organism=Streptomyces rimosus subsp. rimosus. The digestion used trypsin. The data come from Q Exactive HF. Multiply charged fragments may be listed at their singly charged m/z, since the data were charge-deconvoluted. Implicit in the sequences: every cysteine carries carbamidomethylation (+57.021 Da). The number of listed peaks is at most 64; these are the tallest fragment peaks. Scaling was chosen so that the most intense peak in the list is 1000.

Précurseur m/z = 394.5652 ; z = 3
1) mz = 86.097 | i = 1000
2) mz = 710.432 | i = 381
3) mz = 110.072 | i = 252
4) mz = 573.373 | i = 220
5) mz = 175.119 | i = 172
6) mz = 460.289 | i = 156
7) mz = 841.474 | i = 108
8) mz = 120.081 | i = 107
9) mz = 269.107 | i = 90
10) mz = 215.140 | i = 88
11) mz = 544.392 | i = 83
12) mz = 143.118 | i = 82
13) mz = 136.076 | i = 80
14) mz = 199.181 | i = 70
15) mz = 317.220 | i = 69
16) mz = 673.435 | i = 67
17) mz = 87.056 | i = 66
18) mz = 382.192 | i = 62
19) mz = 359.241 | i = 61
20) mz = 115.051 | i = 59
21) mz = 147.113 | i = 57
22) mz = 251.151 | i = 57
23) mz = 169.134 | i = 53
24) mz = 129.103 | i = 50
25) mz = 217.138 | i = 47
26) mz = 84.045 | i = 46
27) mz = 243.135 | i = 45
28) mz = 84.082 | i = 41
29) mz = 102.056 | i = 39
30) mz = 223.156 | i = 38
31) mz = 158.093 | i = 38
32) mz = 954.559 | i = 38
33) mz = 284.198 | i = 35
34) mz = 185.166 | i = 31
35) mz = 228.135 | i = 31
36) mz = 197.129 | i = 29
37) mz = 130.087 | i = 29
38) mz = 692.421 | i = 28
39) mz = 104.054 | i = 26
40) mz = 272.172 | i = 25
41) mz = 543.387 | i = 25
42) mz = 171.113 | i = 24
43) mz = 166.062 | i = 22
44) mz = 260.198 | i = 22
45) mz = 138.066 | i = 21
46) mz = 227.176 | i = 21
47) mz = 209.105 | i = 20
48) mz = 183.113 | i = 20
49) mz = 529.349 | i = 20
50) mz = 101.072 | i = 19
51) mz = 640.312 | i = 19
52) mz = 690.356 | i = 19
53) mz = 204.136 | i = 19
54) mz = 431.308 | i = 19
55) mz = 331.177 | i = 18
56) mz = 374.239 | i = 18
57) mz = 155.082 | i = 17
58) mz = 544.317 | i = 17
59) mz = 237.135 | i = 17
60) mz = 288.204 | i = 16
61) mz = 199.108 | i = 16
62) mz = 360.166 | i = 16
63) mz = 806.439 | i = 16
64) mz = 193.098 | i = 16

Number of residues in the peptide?
11 residues long.

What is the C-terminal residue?
Arginine, i.e. R.

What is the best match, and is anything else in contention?
GGLIMHLTALR (99%)

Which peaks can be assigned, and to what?
86.097 [Imm-L/I] | 710.432 [y6] | 110.072 [Imm-H] | 573.373 [y5] | 175.119 [y1] | 460.289 [y4] | 841.474 [y7] | 269.107 [MH internal] | 215.140 [LT internal] | 143.118 [GL-CO internal] | 199.181 [LI-CO internal] | 87.056 [a2] | 382.192 [IMH internal] | 359.241 [y3] | 115.051 [b2] | 251.151 [HL internal] | 223.156 [HL-CO internal] | 158.093 [y1-NH3] | 954.559 [y8] | 284.198 [GLI internal] | 228.135 [b3] | 197.129 [LT-H2O internal] | 692.421 [y6-H2O] | 104.054 [Imm-M] | 171.113 [GL internal] | 227.176 [LI internal] | 288.204 [y2]

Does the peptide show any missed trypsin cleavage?
None were missed.

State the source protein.
Succinyl-diaminopimelate desuccinylase (dapE5, A0ABY3ZD73), residues 126 to 136.